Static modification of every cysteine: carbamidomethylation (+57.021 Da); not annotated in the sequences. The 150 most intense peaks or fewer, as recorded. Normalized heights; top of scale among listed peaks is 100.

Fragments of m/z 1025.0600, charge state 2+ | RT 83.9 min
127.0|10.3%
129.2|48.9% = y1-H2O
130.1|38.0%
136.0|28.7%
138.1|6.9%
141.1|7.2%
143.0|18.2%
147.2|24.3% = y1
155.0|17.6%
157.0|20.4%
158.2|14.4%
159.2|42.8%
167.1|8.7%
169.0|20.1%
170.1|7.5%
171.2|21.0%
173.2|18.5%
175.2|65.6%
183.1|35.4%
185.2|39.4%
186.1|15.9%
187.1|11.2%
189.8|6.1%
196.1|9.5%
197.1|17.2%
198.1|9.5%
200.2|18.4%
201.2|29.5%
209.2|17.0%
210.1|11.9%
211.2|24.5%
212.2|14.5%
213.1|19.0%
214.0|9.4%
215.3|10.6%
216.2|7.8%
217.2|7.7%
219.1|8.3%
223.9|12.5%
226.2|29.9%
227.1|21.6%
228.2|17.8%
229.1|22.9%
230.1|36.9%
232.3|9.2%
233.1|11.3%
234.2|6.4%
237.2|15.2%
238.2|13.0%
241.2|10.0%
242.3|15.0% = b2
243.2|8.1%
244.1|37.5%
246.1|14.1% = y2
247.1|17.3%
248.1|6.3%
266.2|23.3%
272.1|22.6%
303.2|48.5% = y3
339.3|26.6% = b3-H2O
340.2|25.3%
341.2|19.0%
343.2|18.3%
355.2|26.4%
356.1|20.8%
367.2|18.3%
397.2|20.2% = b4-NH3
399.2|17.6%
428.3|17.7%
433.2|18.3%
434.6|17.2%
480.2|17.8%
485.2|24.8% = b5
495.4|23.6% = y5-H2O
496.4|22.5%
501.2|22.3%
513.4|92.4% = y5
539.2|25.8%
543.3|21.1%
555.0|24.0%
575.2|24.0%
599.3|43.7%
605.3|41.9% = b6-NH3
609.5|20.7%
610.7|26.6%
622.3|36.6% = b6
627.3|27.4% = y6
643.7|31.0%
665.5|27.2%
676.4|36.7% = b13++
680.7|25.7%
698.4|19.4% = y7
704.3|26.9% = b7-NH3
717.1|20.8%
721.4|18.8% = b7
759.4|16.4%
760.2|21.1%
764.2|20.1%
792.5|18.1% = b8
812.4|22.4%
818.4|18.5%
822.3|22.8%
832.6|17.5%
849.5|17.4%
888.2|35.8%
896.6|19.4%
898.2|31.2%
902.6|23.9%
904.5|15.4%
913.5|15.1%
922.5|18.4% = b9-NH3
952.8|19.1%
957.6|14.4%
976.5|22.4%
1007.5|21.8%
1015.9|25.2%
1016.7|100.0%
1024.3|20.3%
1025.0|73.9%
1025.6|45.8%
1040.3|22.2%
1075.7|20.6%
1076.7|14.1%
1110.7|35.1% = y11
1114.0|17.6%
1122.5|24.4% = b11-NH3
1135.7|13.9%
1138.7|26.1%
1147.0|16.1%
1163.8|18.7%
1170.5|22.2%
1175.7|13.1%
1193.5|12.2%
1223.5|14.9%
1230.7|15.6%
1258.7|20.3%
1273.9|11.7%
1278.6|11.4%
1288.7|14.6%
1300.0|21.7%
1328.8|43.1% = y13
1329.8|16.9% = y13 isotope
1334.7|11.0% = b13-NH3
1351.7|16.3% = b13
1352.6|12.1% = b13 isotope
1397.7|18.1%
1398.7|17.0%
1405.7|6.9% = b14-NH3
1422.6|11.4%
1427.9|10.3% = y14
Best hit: QLDGAHVAFAEVIANPIGVK
Confidence: probable
Next best: QDLGAHVAFAEVIANPIGVK, outside chance
The peaks leave doubt about the order of one residue pair.
PTMs: none
Monoisotopic mass: 2048.1055 Da
Bond coverage: 12 of 19
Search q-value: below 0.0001
Residues whose order the peaks leave open: Q1-L2, D3-A5, A10-I13, P16-I17

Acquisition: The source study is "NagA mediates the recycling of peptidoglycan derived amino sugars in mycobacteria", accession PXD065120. The analysed material came from Mycolicibacterium smegmatis. Experimental condition: material: whole cells; medium: Middlebrook 7H9; time: mid-exponential phase (OD600 0.8); genotype: wild type. Digestion was done with trypsin. Source instrument: Orbitrap Fusion. The fragment scans are low resolution (about ±0.5 m/z).